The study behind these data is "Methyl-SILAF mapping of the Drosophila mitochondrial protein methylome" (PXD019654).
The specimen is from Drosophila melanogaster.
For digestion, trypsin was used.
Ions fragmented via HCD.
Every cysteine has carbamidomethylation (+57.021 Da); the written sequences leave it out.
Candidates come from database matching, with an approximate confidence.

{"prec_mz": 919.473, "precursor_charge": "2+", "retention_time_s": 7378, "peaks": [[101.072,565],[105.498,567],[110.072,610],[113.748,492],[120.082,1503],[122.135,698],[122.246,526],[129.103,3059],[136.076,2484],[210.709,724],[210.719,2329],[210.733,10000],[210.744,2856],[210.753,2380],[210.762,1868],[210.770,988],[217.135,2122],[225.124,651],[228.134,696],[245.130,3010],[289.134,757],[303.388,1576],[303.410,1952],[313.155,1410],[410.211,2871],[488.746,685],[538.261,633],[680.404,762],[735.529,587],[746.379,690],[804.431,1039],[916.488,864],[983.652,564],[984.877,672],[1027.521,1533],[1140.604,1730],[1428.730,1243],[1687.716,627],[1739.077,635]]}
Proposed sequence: VAYGVDHTIALCKPFF (probable, 90%)
Modifications: only the fixed ones
Elemental formula: C87H128N20O22S
Calculated mass: 1836.9233 Da
Backbone bonds with an ion: 4 of 15
Stretches of unproven order: V1-A10, C12-K13
Identified fragments: imm. H = 110.072, imm. F = 120.082, imm. Y = 136.076, y2 = 313.155, y3 = 410.211, b10 = 1027.521, b11 = 1140.604, b13 = 1428.730